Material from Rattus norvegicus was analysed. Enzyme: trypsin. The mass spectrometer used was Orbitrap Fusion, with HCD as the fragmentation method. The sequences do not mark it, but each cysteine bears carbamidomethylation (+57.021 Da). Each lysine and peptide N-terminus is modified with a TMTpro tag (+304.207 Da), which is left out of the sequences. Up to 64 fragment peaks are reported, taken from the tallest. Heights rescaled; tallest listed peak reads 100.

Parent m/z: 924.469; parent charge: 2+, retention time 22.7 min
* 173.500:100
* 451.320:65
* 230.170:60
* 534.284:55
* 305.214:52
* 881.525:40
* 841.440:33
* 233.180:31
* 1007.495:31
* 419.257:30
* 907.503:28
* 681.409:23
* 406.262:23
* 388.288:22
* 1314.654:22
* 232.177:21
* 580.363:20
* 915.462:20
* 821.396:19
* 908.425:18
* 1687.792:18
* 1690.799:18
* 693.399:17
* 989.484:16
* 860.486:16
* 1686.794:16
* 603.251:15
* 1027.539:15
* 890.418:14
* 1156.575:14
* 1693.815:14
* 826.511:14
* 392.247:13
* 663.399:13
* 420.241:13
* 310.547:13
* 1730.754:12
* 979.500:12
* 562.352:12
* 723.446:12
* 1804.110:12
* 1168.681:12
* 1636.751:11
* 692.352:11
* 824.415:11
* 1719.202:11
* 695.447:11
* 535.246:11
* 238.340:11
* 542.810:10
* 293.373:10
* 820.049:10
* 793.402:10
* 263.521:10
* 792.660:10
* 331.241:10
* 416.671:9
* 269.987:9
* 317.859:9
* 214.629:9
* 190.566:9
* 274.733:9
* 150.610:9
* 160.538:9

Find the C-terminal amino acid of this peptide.
K (lysine).

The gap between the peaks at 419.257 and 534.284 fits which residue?
The interval measures 115.027 and matches aspartate (D), residue mass 115.027.

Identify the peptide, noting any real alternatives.
NDGTESVCTEK
Conf.: very high

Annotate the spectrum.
[(451.32, "y1"), (534.28, "b2"), (305.21, "tag ion"), (841.44, "y4"), (1007.50, "b7"), (419.26, "b1"), (681.41, "y3"), (1314.65, "y9"), (580.36, "y2"), (915.46, "p-H2O 2+"), (821.40, "b5"), (908.43, "b6"), (989.48, "b7-H2O"), (1027.54, "y6"), (890.42, "b6-H2O"), (1156.58, "y7"), (663.40, "y3-H2O"), (979.50, "a7"), (562.35, "y2-H2O"), (692.35, "b4"), (824.42, "y4-NH3"), (793.40, "a5")]

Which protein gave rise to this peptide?
General transcription factor 3C polypeptide 5 (Gtf3c5, A1L1K6), residues 425 to 435.

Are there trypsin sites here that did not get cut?
None present.